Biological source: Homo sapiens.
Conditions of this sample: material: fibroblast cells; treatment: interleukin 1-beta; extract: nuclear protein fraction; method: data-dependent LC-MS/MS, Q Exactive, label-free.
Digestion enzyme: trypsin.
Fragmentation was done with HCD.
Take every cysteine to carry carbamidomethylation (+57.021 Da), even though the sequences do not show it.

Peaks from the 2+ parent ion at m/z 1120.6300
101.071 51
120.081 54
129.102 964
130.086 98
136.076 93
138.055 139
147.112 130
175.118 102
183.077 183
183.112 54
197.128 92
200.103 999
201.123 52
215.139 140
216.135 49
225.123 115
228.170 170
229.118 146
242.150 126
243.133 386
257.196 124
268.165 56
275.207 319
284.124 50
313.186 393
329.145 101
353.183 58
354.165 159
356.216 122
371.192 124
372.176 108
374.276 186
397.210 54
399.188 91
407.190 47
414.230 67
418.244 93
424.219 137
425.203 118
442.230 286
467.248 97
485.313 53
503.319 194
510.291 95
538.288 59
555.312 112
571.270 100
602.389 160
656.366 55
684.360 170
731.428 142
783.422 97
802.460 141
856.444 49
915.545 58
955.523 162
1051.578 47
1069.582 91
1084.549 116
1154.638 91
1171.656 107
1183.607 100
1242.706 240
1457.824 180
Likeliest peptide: AQLELEVSKAQQLAEVEVKK, very high
Modifications: none; Monoisotopic mass: 2239.2424 Da; Precursor error: +1.4 ppm; Bonds covered: 16 of 19; Source protein: Major vault protein (MVP, Q14764); Protein positions: 775-794; Species: Homo sapiens; Residues whose order the peaks leave open: A1-Q2, S8-K9
Assigned peaks:
101.071 51 immonium Q
120.081 54 unassigned
129.102 964 y1-H2O
130.086 98 y1-NH3
136.076 93 unassigned
138.055 139 unassigned
147.112 130 y1
175.118 102 unassigned
183.077 183 b2-NH3
183.112 54 unassigned
197.128 92 unassigned
200.103 999 b2
201.123 52 int EV-CO
215.139 140 int LE-CO
216.135 49 int SK
225.123 115 int LE-H2O
228.170 170 int VK
229.118 146 int EV
242.150 126 int QL
243.133 386 int LE
257.196 124 y2-H2O
268.165 56 unassigned
275.207 319 y2
284.124 50 unassigned
313.186 393 b3
329.145 101 unassigned
353.183 58 int QLE-H2O
354.165 159 int ELE-H2O
356.216 122 int LEL
371.192 124 int QLE
372.176 108 int ELE
374.276 186 y3
397.210 54 unassigned
399.188 91 unassigned
407.190 47 unassigned
414.230 67 unassigned
418.244 93 unassigned
424.219 137 b4-H2O
425.203 118 b4-NH3
442.230 286 b4
467.248 97 unassigned
485.313 53 y4-H2O
503.319 194 y4
510.291 95 unassigned
538.288 59 b5-NH3
555.312 112 b5
571.270 100 unassigned
602.389 160 y5
656.366 55 unassigned
684.360 170 b6
731.428 142 y6
783.422 97 b7
802.460 141 y7
856.444 49 unassigned
915.545 58 y8
955.523 162 y17-H2O++
1051.578 47 b10-H2O
1069.582 91 b10
1084.549 116 unassigned
1154.638 91 y10-NH3
1171.656 107 y10
1183.607 100 unassigned
1242.706 240 y11
1457.824 180 y13